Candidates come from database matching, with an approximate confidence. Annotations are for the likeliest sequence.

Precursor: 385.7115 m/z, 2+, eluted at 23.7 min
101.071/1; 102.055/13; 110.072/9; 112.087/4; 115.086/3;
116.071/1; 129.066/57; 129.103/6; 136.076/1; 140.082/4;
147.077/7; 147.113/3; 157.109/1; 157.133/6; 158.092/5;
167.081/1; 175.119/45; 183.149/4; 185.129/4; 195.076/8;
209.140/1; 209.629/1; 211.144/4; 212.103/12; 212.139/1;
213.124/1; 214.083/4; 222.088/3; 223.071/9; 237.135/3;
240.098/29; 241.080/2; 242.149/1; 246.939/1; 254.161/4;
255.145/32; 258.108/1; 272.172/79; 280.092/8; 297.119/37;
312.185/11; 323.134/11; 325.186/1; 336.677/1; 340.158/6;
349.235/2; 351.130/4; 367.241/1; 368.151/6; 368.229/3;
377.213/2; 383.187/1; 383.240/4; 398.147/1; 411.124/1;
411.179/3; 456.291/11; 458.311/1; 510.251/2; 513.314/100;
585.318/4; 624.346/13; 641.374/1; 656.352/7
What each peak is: 175.119 is y1 +R | 272.172 is y2 +P | 456.291 is y4 +AI | 513.314 is y5 +G | 641.374 is y6 +Q | 258.108 is b2 +EQ | 157.109 is y1-H2O | 158.092 is y1-NH3 | 254.161 is y2-H2O | 255.145 is y2-NH3 | 368.229 is y3-NH3 | 624.346 is y6-NH3 | 240.098 is b2-H2O | 241.080 is b2-NH3 | 297.119 is b3-H2O | 102.055 is a1 | 129.066 is int(GA) | 157.133 is int(AI-CO) | 183.149 is int(IP-CO) | 185.129 is int(AI) | 211.144 is int(IP) | 242.149 is int(GAI) | 101.071 is immonium Q | 112.087 is immonium R-NH3
Match: EQGAIPR (95%)
Bonds covered: 5 of 6; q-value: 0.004; Taxon: Homo sapiens; Order not fixed by the main ion series: A4-I5

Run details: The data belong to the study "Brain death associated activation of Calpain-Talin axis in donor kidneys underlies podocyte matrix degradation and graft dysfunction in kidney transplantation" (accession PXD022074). Organism(s): Homo sapiens. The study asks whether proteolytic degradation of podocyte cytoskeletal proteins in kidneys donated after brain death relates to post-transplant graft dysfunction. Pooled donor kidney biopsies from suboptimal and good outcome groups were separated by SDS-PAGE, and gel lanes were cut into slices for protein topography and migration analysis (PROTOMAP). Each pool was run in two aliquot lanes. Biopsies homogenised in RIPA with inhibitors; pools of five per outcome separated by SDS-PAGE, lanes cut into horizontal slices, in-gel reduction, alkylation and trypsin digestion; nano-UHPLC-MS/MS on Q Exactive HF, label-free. Sample conditions: run type: fraction series; material: kidney cortex biopsy, pooled; fraction: gel slice 08. Peptides were produced with trypsin as the protease. The instrument in this experiment was Q Exactive HF.